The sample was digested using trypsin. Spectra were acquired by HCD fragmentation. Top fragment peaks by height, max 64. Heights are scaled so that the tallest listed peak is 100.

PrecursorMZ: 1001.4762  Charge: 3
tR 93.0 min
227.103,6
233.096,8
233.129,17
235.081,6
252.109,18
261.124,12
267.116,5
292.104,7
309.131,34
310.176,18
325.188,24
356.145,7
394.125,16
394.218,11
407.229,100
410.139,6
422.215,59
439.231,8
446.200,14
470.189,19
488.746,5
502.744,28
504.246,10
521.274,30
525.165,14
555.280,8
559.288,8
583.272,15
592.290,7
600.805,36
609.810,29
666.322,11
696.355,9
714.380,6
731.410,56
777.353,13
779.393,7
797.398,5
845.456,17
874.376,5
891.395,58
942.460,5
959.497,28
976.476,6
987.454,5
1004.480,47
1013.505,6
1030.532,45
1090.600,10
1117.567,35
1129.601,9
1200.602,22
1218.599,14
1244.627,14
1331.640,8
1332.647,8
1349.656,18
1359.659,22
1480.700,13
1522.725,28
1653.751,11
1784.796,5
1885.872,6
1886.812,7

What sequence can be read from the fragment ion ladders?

Precursor at m/z 1001.4762 and 3+, hence neutral mass 3001.407 Da.

y series, read from the C-terminus, starting from water plus a proton (19.018):
y2 310.176: +291.158 = possibly K + Y
y3 407.229: +97.053 = P
y4 521.274: +114.045 = N
y6 731.410: +210.136 = possibly L/I + P
y7 845.456: +114.046 = N
y8 959.497: +114.041 = N
y9 1030.532: +71.035 = A
y10 1129.601: +99.069 = V
y11 1244.627: +115.026 = D
y12 1359.659: +115.032 = D
y13 1522.725: +163.066 = Y
y14 1653.751: +131.026 = M
y15 1784.796: +131.045 = M
From the final y ion to the whole peptide (MH+): 1217.62 = unidentified residues

The b-ion series, read from the N-terminus, with a start of 1.007 (one proton):
b2 252.109: +251.102 = possibly H + N
b3 309.131: +57.022 = G
b4 422.215: +113.084 = L/I
b(n) 777.353: +355.138 = unidentified residues
b(n) 891.395: +114.042 = N
b(n) 1004.480: +113.085 = L/I
b(n) 1117.567: +113.087 = L/I
b(n) 1349.656: +232.089 = possibly M + T
b(n) 1480.700: +131.044 = M

b 1117.567 plus y 1784.796 differs from the neutral mass plus two protons by 101.06 = T

Sequence with mass gaps: [251.102]GL[355.138]NLLTMMYDDVANN[210.136]NP[291.158]. L is written for L/I.

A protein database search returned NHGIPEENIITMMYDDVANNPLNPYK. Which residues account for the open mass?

NH accounts for the 251.102 gap (calc. 251.102).
PEE accounts for the 355.138 gap (calc. 355.138).
PL accounts for the 210.136 gap (calc. 210.137).
YK accounts for the 291.158 gap (calc. 291.158).
Its calculated mass is 3001.395 Da, and the precursor gives 3001.407.

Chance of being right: 0.99
Peak annotations: y2 (310.176), y3 (407.229), y4 (521.274), y6 (731.410), y7 (845.456), y8 (959.497), y9 (1030.532), y10 (1129.601), y11 (1244.627), y12 (1359.659), y13 (1522.725), y14 (1653.751), y15 (1784.796), b2 (252.109), b3 (309.131), b4 (422.215), b7 (777.353), b8 (891.395), b8++ (446.200), b9 (1004.480), b9++ (502.744), b10 (1117.567), b10++ (559.288), b11++ (609.810), b12 (1349.656), b13 (1480.700), y4-NH3 (504.246), y6-NH3 (714.380), y8-NH3 (942.460), y9-NH3 (1013.505), b2-NH3 (235.081), b3-NH3 (292.104), b8-NH3 (874.376), b9-NH3 (987.454), b11-H2O (1200.602), b11-H2O++ (600.805), b12-H2O (1331.640), b12-H2O++ (666.322), a4 (394.218), internal PE (227.103), internal TM (233.096), internal PY-CO (233.129), internal PY (261.124), internal NPL (325.188), internal PEE (356.145), internal YDD (394.125), internal MYD (410.139), internal NNPL (439.231), internal PEEN (470.189), internal MYDD (525.165), internal PEENI (583.272), internal PEENII (696.355), b12-H2O 13C (1332.647)